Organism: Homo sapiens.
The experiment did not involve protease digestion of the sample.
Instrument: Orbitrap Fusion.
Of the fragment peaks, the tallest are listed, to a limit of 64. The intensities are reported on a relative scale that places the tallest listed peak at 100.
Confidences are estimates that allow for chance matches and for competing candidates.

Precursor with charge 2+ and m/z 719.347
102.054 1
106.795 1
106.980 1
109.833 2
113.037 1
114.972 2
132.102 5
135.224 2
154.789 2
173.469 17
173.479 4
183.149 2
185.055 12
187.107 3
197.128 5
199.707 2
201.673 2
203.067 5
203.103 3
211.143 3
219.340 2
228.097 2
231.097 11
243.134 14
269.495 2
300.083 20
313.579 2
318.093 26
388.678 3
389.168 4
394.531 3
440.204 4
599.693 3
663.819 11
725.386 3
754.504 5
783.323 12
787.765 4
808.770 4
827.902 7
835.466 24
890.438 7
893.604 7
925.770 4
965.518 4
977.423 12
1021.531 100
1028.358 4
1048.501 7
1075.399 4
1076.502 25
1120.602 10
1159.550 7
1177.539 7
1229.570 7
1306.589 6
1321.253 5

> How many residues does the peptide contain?
13 residues in total.

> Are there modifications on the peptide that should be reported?
No, none to report.

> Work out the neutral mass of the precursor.
Mass (neutral) 1436.679 Da, computed as (m/z − 1.00728) × 2.

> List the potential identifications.
* DSDVGEFRAVTEL 99%

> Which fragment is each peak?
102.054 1 imm(E)
106.795 1 none
106.980 1 none
109.833 2 none
113.037 1 none
114.972 2 none
132.102 5 y1
135.224 2 none
154.789 2 none
173.469 17 none
173.479 4 none
183.149 2 none
185.055 12 b2-H2O
187.107 3 none
197.128 5 none
199.707 2 none
201.673 2 none
203.067 5 b2
203.103 3 int(TE-CO)
211.143 3 none
219.340 2 none
228.097 2 none
231.097 11 int(TE)
243.134 14 y2-H2O
269.495 2 none
300.083 20 b3-H2O
313.579 2 none
318.093 26 b3
388.678 3 none
389.168 4 none
394.531 3 none
440.204 4 none
599.693 3 none
663.819 11 none
725.386 3 none
754.504 5 none
783.323 12 none
787.765 4 none
808.770 4 none
827.902 7 none
835.466 24 y7
890.438 7 none
893.604 7 none
925.770 4 none
965.518 4 none
977.423 12 b9
1021.531 100 y9
1028.358 4 none
1048.501 7 a10
1075.399 4 none
1076.502 25 b10
1120.602 10 y10
1159.550 7 none
1177.539 7 b11
1229.570 7 none
1306.589 6 b12
1321.253 5 none

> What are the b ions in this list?
b2, b3, b9, b10, b11 and b12.